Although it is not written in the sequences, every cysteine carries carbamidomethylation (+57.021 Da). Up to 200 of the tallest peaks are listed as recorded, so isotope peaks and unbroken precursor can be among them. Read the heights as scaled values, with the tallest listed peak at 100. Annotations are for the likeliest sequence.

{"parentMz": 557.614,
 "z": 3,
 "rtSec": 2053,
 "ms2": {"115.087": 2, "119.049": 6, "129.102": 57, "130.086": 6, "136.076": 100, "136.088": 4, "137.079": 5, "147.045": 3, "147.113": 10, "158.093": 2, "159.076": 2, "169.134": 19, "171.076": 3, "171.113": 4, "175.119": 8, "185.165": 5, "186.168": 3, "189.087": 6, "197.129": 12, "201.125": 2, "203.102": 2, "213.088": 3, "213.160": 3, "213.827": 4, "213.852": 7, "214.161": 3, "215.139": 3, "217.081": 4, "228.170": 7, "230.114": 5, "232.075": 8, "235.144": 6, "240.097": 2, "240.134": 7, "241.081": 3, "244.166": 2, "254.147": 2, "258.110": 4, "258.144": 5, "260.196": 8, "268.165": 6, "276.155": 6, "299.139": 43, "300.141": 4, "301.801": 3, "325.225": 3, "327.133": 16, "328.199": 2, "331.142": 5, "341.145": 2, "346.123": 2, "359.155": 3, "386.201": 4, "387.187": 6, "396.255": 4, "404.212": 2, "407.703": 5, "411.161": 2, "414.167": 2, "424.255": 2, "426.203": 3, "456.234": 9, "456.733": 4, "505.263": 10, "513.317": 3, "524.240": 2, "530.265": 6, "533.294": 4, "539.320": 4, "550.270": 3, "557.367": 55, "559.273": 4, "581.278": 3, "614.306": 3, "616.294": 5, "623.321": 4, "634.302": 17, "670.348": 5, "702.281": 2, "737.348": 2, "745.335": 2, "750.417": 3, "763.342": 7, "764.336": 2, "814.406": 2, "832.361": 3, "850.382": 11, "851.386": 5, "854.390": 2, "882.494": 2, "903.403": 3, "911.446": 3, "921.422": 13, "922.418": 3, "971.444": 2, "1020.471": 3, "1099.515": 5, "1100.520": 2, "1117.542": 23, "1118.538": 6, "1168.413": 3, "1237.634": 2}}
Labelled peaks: y1-H2O (129.10) | y1-NH3 (130.09) | imm(Y) (136.08) | imm(Y) isotope (137.08) | y1 (147.11) | int(AS) (159.08) | int(PV-CO) (169.13) | int(VA) (171.11) | int(SE-CO) (189.09) | int(PV) (197.13) | int(SE) (217.08) | int(VK) (228.17) | int(TQ) (230.11) | int(QE-H2O) (240.10) | int(QE) (258.11) | y2-H2O (258.14) | int(PVA) (268.17) | y2 (276.16) | a2 (299.14) | a2 isotope (300.14) | int(VKP) (325.23) | b2 (327.13) | int(ETQ-H2O) (341.15) | int(SEE) (346.12) | int(ETQ) (359.16) | y3-H2O (386.20) | y3-NH3 (387.19) | y3 (404.21) | b3 (426.20) | y4 (505.26) | y10-H2O++ (550.27) | y10++ (559.27) | y11-H2O++ (614.31) | y5-H2O (616.29) | y11++ (623.32) | y5 (634.30) | y6-H2O (745.34) | b6 (750.42) | y6 (763.34) | y7-H2O (832.36) | y7 (850.38) | y7 isotope (851.39) | y8-H2O (903.40) | y8 (921.42) | y8 isotope (922.42) | y9 (1020.47) | y10-H2O (1099.52) | y10-H2O isotope (1100.52) | y10 (1117.54) | y10 isotope (1118.54)
Likeliest peptide: YYVKPVASEETQEK
Estimated probability: 0.99
Share of listed intensity explained: 67%; Protein match: S-arrestin (Sag, P20443); Order not shown by the fragments: none

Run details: The study's record names Bos taurus and Mus musculus. Conditions of this sample: material: retina serial section; section number: 3. The proteins underwent trypsin digestion. Instrument: Q Exactive HF (fragmentation by HCD).